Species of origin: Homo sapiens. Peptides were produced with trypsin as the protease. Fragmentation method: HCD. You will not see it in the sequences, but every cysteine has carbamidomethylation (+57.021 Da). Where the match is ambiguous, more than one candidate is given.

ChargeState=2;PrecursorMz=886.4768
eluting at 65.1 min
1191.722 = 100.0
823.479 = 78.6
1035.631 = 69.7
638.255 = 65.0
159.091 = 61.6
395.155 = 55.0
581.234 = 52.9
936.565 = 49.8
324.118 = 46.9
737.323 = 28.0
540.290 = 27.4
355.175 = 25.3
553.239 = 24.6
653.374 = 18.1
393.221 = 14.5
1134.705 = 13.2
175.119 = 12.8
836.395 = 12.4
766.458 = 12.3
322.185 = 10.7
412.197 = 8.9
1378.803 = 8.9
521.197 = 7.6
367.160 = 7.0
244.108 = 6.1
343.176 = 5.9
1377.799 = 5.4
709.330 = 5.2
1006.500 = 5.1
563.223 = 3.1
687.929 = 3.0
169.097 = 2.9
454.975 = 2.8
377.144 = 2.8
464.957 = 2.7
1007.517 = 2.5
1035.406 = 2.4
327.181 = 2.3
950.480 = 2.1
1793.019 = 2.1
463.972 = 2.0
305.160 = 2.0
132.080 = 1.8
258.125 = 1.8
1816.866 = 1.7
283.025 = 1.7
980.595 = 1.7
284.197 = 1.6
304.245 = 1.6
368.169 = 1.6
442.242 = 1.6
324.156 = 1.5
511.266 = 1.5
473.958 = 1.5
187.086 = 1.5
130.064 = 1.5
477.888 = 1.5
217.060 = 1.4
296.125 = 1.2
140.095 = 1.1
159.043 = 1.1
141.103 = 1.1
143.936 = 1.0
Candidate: [-17.0265]-QDPAWGVVLGLLFAFR (high, 99%)
Formula: C87H126N20O20
Calculated mass: 1770.9457 Da
Mass error: -3.8 ppm
Bonds covered: 13 of 15
Protein: Ly6/PLAUR domain-containing protein 4 (LYPD4, Q6UWN0)
Organism: Homo sapiens
Residues the ladder does not order: Q1-P3
Ion assignments:
* 141.103 = internal PA-CO
* 159.091 = immonium W
* 169.097 = internal PA
* 175.119 = y1+
* 244.108 = internal WG
* 258.125 = internal AW
* 284.197 = internal LGL
* 296.125 = a3+
* 305.160 = y2-NH3+
* 322.185 = y2+
* 324.118 = b3+
* 343.176 = internal WGV
* 355.175 = internal PAW
* 367.160 = a4+
* 377.144 = b4-H2O+
* 393.221 = y3+
* 395.155 = b4+
* 412.197 = internal PAWG
* 442.242 = internal WGVV
* 511.266 = internal PAWGV
* 540.290 = y4+
* 553.239 = a5+
* 563.223 = b5-H2O+
* 581.234 = b5+
* 638.255 = b6+
* 653.374 = y5+
* 709.330 = a7+
* 737.323 = b7+
* 766.458 = y6+
* 823.479 = y7+
* 836.395 = b8+
* 936.565 = y8+
* 1006.500 = b10+
* 1035.631 = y9+
* 1134.705 = y10+
* 1191.722 = y11+
* 1377.799 = y12+
* 1378.803 = y12+ 13C